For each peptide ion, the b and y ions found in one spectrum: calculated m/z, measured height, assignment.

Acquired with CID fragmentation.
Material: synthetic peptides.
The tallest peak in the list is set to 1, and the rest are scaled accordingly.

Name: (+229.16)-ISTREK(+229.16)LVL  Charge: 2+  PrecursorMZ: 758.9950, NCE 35
[231.170, 0.010] <y2>
[343.254, 0.100] <b1>
[344.254, 0.040] <y3>
[587.871, 0.030] <y8 2+>
[687.435, 0.020] <b4>
[693.448, 1.000] <b8 2+>
[701.512, 0.170] <y4>
[830.555, 0.020] <y5>
[1173.736, 0.210] <b6>
[1174.736, 0.090] <y8>
[1286.820, 0.060] <b7>

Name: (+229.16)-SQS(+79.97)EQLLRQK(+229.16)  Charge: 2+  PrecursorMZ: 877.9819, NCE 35
[317.202, 0.070] <b1>
[376.276, 0.280] <y1>
[443.805, 0.060] <y5 2+>
[445.261, 0.120] <b2>
[504.334, 0.190] <y2>
[507.835, 0.030] <y6 2+>
[572.356, 0.070] <y7 2+>
[612.259, 0.020] <b3>
[626.318, 0.190] <b8 2+>
[655.855, 0.050] <y8 2+>
[660.435, 0.310] <y3>
[690.348, 1.000] <b9 2+>
[719.884, 0.040] <y9 2+>
[741.302, 0.070] <b4>
[773.519, 0.230] <y4>
[869.360, 0.460] <b5>
[886.604, 0.140] <y5>
[982.444, 0.070] <b6>
[1014.662, 0.360] <y6>
[1095.528, 0.170] <b7>
[1143.705, 0.400] <y7>
[1251.630, 0.120] <b8>
[1310.703, 0.030] <y8>
[1379.688, 0.100] <b9>

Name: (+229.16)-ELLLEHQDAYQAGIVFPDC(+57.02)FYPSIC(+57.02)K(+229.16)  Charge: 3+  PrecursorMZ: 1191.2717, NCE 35
[359.213, 0.048] <b1>
[376.276, 0.107] <y1>
[417.241, 0.012] <y5 2+>
[498.773, 0.024] <y6 2+>
[536.306, 0.060] <y2>
[546.816, 0.012] <b7 2+>
[585.381, 0.048] <b3>
[604.330, 0.048] <b8 2+>
[639.848, 0.071] <b9 2+>
[649.390, 0.024] <y3>
[698.465, 0.060] <b4>
[709.836, 0.012] <y9 2+>
[721.380, 0.048] <b10 2+>
[736.422, 0.024] <y4>
[758.362, 0.131] <y10 2+>
[785.409, 0.179] <b11 2+>
[820.928, 0.119] <b12 2+>
[827.508, 0.095] <b5>
[831.896, 0.107] <y11 2+>
[833.475, 0.405] <y5>
[849.438, 0.488] <b13 2+>
[881.431, 0.036] <y12 2+>
[905.980, 0.595] <b14 2+>
[937.973, 0.048] <y13 2+>
[955.515, 1.000] <b15 2+>
[964.567, 0.071] <b6>
[966.483, 0.048] <y14 2+>
[996.539, 0.155] <y6>
[1002.002, 0.036] <y15 2+>
[1029.049, 0.512] <b16 2+>
[1066.031, 0.060] <y16 2+>
[1077.575, 0.036] <b17 2+>
[1092.625, 0.119] <b7>
[1135.089, 0.155] <b18 2+>
[1143.607, 0.250] <y7>
[1147.563, 0.107] <y17 2+>
[1183.082, 0.060] <y18 2+>
[1207.652, 0.060] <b8>
[1215.104, 0.083] <b19 2+>
[1240.595, 0.036] <y19 2+>
[1278.689, 0.060] <b9>
[1288.638, 0.048] <b20 2+>
[1303.638, 0.202] <y8>
[1304.624, 0.167] <y20 2+>
[1370.170, 0.202] <b21 2+>
[1373.154, 0.071] <y21 2+>
[1418.665, 0.048] <y9>
[1437.675, 0.060] <y22 2+>
[1441.752, 0.107] <b10>
[1462.212, 0.048] <b23 2+>
[1494.217, 0.024] <y23 2+>
[1515.717, 0.702] <y10>
[1518.754, 0.083] <b24 2+>
[1550.759, 0.060] <y24 2+>
[1569.811, 0.071] <b11>
[1598.770, 0.131] <b25 2+>
[1607.301, 0.131] <y25 2+>
[1640.848, 0.060] <b12>
[1662.786, 0.405] <y11>
[1697.870, 0.036] <b13>
[1761.854, 0.119] <y12>
[1810.954, 0.060] <b14>
[1874.938, 0.024] <y13>
[1910.022, 0.131] <b15>
[1931.960, 0.036] <y14>

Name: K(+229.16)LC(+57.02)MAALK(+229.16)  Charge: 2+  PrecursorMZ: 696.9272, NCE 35
[376.276, 1.000] <y1>
[417.232, 0.040] <b5 2+>
[452.751, 0.030] <b6 2+>
[461.756, 0.060] <y6 2+>
[471.349, 0.030] <b2>
[489.360, 0.450] <y2>
[509.293, 0.070] <b7 2+>
[518.298, 0.040] <y7 2+>
[762.420, 0.040] <b4>
[833.457, 0.020] <b5>
[904.495, 0.370] <b6>
[922.505, 0.090] <y6>
[1017.579, 0.500] <b7>
[1035.589, 0.250] <y7>

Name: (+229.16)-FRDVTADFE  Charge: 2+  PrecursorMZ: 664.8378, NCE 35
[295.129, 0.020] <y2>
[424.745, 0.010] <b5 2+>
[460.264, 0.030] <b6 2+>
[481.193, 0.020] <y4>
[517.777, 1.000] <b7 2+>
[591.311, 0.090] <b8 2+>
[648.367, 0.080] <b3>
[681.309, 0.020] <y6>
[919.520, 0.020] <b6>
[1034.547, 0.020] <b7>

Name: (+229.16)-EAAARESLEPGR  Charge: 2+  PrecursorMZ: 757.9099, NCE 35
[329.193, 0.610] <y3>
[329.680, 0.070] <y6 2+>
[359.213, 0.060] <b1>
[429.238, 0.010] <b6 2+>
[430.250, 0.040] <b2>
[458.236, 0.020] <y4>
[472.251, 0.020] <y8 2+>
[501.287, 0.040] <b3>
[529.296, 0.020] <b8 2+>
[543.289, 0.010] <y10 2+>
[571.320, 0.030] <y5>
[572.324, 0.050] <b4>
[578.807, 0.450] <y11 2+>
[593.817, 0.210] <b9 2+>
[642.343, 0.010] <b10 2+>
[658.352, 0.170] <y6>
[670.854, 0.120] <b11 2+>
[728.425, 1.000] <b5>
[787.394, 0.070] <y7>
[857.468, 0.100] <b6>
[943.496, 0.010] <y8>
[944.500, 0.020] <b7>
[1014.533, 0.010] <y9>
[1057.584, 0.080] <b8>
[1156.607, 0.030] <y11>
[1186.627, 0.880] <b9>
[1340.701, 0.080] <b11>

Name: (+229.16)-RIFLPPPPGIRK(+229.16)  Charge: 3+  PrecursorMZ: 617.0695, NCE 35
[193.639, 0.010] <b1 2+>
[250.181, 0.010] <b2 2+>
[266.692, 0.020] <y2 2+>
[323.234, 0.080] <y3 2+>
[351.745, 0.020] <y4 2+>
[376.276, 0.490] <y1>
[380.258, 0.160] <b4 2+>
[386.271, 0.290] <b1>
[400.271, 0.080] <y5 2+>
[428.784, 0.870] <b5 2+>
[448.798, 0.200] <y6 2+>
[477.310, 0.820] <b6 2+>
[497.324, 0.230] <y7 2+>
[499.355, 0.070] <b2>
[525.837, 0.500] <b7 2+>
[532.377, 0.040] <y2>
[545.850, 1.000] <y8 2+>
[574.363, 0.230] <b8 2+>
[602.392, 0.330] <y9 2+>
[602.874, 0.740] <b9 2+>
[645.461, 0.110] <y3>
[646.424, 0.220] <b3>
[659.416, 0.070] <b10 2+>
[675.927, 0.140] <y10 2+>
[702.482, 0.230] <y4>
[732.469, 0.780] <y11 2+>
[737.466, 0.350] <b11 2+>
[759.508, 0.390] <b4>
[799.535, 0.200] <y5>
[856.561, 0.120] <b5>
[896.588, 0.240] <y6>
[953.613, 0.030] <b6>
[993.641, 0.220] <y7>
[1050.666, 0.010] <b7>
[1090.693, 0.150] <y8>
[1204.740, 0.020] <b9>
[1317.824, 0.010] <b10>
[1350.846, 0.010] <y10>

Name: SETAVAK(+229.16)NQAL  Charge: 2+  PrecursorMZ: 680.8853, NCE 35
[318.130, 0.010] <b3>
[331.198, 0.020] <y3>
[389.167, 0.030] <b4>
[445.241, 0.100] <y4>
[458.769, 0.020] <b7 2+>
[486.806, 0.040] <y7 2+>
[488.235, 0.110] <b5>
[515.790, 0.100] <b8 2+>
[522.324, 0.060] <y8 2+>
[559.272, 0.070] <b6>
[572.848, 0.160] <y9 2+>
[579.819, 0.480] <b9 2+>
[615.338, 1.000] <b10 2+>
[637.369, 0.030] <y10 2+>
[802.498, 0.190] <y5>
[873.536, 0.360] <y6>
[916.530, 0.230] <b7>
[972.604, 0.070] <y7>
[1030.573, 0.070] <b8>
[1043.641, 0.020] <y8>

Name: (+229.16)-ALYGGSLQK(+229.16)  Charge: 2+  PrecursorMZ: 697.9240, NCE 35
[301.207, 0.560] <b1>
[376.276, 0.360] <y1>
[414.291, 0.680] <b2>
[504.334, 0.270] <y2>
[547.824, 0.020] <y8 2+>
[577.355, 0.580] <b3>
[617.418, 0.170] <y3>
[634.376, 0.240] <b4>
[691.398, 0.070] <b5>
[704.450, 0.100] <y4>
[761.472, 0.290] <y5>
[778.430, 0.230] <b6>
[818.493, 1.000] <y6>
[891.514, 0.190] <b7>
[981.557, 0.920] <y7>
[1019.572, 0.280] <b8>
[1094.641, 0.500] <y8>

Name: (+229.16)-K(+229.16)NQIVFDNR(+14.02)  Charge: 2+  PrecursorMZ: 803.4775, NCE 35
[303.178, 0.450] <y2>
[418.204, 0.010] <y3>
[471.810, 0.070] <b4 2+>
[521.345, 0.100] <b5 2+>
[565.273, 0.030] <y4>
[587.428, 0.070] <b1>
[594.879, 0.030] <b6 2+>
[652.392, 0.170] <b7 2+>
[664.341, 0.040] <y5>
[701.471, 0.060] <b2>
[709.414, 0.120] <b8 2+>
[777.425, 0.040] <y6>
[829.530, 0.070] <b3>
[905.484, 0.020] <y7>
[942.614, 0.100] <b4>
[1019.527, 0.080] <y8>
[1041.682, 0.120] <b5>
[1188.750, 0.050] <b6>
[1303.777, 1.000] <b7>
[1417.820, 0.050] <b8>

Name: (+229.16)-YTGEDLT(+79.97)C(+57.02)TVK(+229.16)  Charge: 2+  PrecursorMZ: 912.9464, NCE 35
[376.276, 0.430] <y1>
[393.234, 0.100] <b1>
[459.222, 0.010] <y5 2+>
[475.344, 0.110] <y2>
[494.281, 0.080] <b2>
[515.764, 0.010] <y6 2+>
[551.303, 0.040] <b3>
[576.392, 0.120] <y3>
[666.309, 0.020] <y9 2+>
[680.345, 0.330] <b4>
[736.422, 0.860] <y4>
[795.372, 1.000] <b5>
[917.436, 0.010] <y5>
[1030.521, 0.230] <y6>
[1089.470, 0.020] <b7>
[1145.547, 0.080] <y7>
[1249.501, 0.020] <b8>
[1331.612, 0.050] <y9>
[1350.549, 0.020] <b9>
[1432.659, 0.140] <y10>
[1449.617, 0.050] <b10>

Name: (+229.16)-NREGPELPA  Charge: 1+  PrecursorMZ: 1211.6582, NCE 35
[500.314, 0.090] <b2>
[629.357, 0.110] <b3>
[686.378, 0.040] <b4>
[783.431, 0.070] <b5>
[868.452, 0.080] <y8>
[912.474, 1.000] <b6>
[1025.558, 0.180] <b7>
[1122.610, 0.110] <b8>